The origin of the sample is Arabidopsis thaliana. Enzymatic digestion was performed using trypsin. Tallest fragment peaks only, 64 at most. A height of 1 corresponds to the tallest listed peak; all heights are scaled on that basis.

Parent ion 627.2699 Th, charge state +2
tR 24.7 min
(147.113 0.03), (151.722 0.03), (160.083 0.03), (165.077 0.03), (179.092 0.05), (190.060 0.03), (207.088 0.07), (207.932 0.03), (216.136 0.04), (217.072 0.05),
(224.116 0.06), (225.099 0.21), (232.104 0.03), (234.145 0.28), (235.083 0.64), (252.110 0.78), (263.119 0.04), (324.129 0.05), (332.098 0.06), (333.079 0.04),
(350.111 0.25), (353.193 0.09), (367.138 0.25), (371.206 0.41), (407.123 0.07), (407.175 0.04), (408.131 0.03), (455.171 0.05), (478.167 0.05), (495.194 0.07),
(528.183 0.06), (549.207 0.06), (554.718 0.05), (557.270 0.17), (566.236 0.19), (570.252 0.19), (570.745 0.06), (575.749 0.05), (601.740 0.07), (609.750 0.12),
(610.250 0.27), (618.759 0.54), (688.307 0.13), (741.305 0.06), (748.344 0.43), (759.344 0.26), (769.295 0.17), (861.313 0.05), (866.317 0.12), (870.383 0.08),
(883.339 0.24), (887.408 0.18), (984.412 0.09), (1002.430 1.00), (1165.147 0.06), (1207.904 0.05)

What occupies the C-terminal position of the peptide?
K, that is, lysine.

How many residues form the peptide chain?
Number of residues: 11.

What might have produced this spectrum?
NHDQAMGEHSK [near certain]

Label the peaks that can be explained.
y1 147.113 | y2 234.145 | y3 371.206 | y5 557.270 | y6 688.307 | y7 759.344 | y8 887.408 | y9 1002.430 | y10²⁺ 570.252 | b2 252.110 | b3 367.138 | b4 495.194 | b5 566.236 | b8 883.339 | y2-H2O 216.136 | y3-H2O 353.193 | y8-NH3 870.383 | y9-H2O 984.412 | b2-NH3 235.083 | b3-NH3 350.111 | b4-NH3 478.167 | b5-NH3 549.207 | b8-NH3 866.317 | a2 224.116 | precursor-NH3²⁺ 618.759 | int(HS-H2O) 207.088 | int(HS) 225.099 | int(GEH) 324.129 | int(MGEH) 455.171